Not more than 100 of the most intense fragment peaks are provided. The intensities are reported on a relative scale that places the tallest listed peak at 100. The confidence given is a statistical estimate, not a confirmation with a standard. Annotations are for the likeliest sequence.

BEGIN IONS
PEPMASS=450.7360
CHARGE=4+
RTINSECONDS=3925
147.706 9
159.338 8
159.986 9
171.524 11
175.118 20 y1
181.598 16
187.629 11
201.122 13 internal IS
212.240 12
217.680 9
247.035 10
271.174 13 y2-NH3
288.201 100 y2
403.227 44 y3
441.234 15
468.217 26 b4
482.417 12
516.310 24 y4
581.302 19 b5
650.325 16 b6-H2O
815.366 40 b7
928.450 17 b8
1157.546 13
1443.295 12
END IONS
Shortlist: {"[-18.0106]-ERAEISM[+15.9949]LEGAVLDIR": "70%"}

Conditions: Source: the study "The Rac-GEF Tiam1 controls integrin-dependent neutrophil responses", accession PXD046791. Species sampled: Mus musculus. Sample conditions: material: neutrophils; treatment: fMLP; bait GST-Rac1-G15A; extract: GST-Rac1-G15A pull-down, high-pH reversed-phase fractions. Digestion was done with trypsin. Measured on Orbitrap Fusion Lumos (HCD).